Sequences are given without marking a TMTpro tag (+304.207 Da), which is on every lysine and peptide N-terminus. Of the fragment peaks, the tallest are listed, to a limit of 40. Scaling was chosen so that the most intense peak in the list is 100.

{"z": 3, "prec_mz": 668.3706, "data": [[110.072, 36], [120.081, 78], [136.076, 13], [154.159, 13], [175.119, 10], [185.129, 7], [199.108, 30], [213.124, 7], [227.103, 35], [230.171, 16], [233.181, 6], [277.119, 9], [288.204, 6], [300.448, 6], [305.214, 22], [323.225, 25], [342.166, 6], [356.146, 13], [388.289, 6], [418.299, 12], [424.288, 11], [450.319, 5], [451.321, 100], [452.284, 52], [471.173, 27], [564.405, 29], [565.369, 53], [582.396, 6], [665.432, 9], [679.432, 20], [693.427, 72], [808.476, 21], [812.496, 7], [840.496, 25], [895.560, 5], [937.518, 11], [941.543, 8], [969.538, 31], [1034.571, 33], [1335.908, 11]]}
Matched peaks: y1+ +K 451.321; y2+ +I 564.405; y3+ +D 679.432; y4+ +E 808.476; y5+ +E 937.518; y6+ +P 1034.571; b1+ +F 452.284; b2+ +I 565.369; b3+ +Q 693.427; b4+ +F 840.496; b5+ +E 969.538; a1+ 424.288; a3+ 665.432; a4+ 812.496; a5+ 941.543; internal-EP-CO 199.108; internal-EP 227.103; internal-FE 277.119; internal-EPE 356.146; internal-PEED 471.173; imm(F) 120.081; cleaved tag 305.214
Sequence: FIQFEPEEDIK - 99%
Theoretical neutral mass: 2002.0908 Da; Intensity explained: 78%; Backbone bonds with an ion: 10 of 10; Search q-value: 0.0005; Observed mass: 2002.090 Da

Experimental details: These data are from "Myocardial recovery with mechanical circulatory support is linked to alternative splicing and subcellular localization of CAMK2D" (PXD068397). In terms of species, the sample is from Homo sapiens. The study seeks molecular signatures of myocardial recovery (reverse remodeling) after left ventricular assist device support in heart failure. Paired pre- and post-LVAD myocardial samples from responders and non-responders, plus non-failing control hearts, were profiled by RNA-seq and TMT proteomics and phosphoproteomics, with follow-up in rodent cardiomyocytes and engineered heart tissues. Proteins were proteolysed with trypsin. The spectra were recorded on Q Exactive HF-X. Charge deconvolution was applied to those fragments whose charge was readable.